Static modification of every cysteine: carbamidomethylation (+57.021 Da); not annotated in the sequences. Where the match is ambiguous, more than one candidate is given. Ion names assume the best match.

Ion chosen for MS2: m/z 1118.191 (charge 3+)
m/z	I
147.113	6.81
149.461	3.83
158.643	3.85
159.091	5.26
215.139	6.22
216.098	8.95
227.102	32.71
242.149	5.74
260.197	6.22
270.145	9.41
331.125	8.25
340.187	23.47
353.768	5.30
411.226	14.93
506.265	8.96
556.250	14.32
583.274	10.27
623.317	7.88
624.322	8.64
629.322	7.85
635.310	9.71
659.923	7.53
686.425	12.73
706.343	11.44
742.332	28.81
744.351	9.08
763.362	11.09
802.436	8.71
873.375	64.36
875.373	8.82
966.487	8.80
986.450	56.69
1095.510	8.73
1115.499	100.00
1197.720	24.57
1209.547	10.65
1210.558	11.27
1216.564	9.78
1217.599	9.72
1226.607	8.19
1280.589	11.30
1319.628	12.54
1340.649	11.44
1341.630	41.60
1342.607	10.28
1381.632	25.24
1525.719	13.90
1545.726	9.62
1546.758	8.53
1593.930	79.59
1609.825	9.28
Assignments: 147.113 (y1), 159.091 (immonium W), 215.139 (int. LT), 227.102 (int. EP), 260.197 (y2), 340.187 (int. IEP), 411.226 (int. PEIA), 506.265 (y4), 556.250 (b5), 635.310 (y5), 706.343 (y6), 742.332 (b6), 763.362 (b13(2+)), 873.375 (b7), 986.450 (b8), 1095.510 (y9), 1115.499 (b9), 1209.547 (y10), 1210.558 (y10 13C), 1280.589 (y11), 1381.632 (y12), 1525.719 (b13)
Call: HAAEFWMIEPEIAFADLTANM[+15.9949]ELAEDMIK (very strong)
Calculated monoisotopic mass: 3351.5502 Da | Share of listed intensity explained: 57% | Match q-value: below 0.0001 | Order taken from the database: H1-F5, P10-A13, F14-L17, M21-L23, D26-M27

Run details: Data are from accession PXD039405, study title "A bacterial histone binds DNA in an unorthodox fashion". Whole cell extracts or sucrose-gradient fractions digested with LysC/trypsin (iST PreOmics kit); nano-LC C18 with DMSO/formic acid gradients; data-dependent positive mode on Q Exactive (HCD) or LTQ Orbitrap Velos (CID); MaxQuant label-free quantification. The protease used was trypsin. For these spectra the fragmentation method was HCD.